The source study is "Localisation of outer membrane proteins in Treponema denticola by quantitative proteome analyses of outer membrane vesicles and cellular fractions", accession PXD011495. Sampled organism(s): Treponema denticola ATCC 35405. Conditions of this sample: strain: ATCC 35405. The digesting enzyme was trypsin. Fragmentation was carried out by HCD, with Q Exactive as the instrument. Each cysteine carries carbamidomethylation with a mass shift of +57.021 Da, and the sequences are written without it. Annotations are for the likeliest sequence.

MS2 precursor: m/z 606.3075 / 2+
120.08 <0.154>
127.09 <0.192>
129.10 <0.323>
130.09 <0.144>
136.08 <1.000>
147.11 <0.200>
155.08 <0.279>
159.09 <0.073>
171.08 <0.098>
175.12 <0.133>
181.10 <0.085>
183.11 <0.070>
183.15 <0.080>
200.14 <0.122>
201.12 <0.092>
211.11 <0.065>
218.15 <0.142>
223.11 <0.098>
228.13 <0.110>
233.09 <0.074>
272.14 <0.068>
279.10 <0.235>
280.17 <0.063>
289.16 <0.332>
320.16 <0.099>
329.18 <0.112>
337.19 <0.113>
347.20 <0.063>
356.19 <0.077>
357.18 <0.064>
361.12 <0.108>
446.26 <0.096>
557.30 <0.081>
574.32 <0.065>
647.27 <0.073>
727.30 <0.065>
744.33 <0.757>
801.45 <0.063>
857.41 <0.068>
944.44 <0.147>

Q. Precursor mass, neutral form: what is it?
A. 1210.600 Da; that is (m/z − 1.00728) times 2.

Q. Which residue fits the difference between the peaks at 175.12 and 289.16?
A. The residue matching the gap of 114.04 is asparagine (N), residue mass 114.04.

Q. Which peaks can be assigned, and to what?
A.
y_1 +R	175.12
y_2 +N	289.16
y_6	647.27
y_7 +P	744.33
y_8 +L	857.41
y_9 +S	944.44
b_2 +GP	155.08
y_2-NH3	272.14
y_7-NH3	727.30
b_4-H2O	337.19
a_2	127.09

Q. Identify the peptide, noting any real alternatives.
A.
1. GPLSLPGGEDNR, secure, 99%

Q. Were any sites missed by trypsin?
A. None present.

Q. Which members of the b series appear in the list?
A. b2.

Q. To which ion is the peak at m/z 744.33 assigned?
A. Peak m/z 744.33 -> y_7: the last 7 residues (PGGEDNR), charge 1+.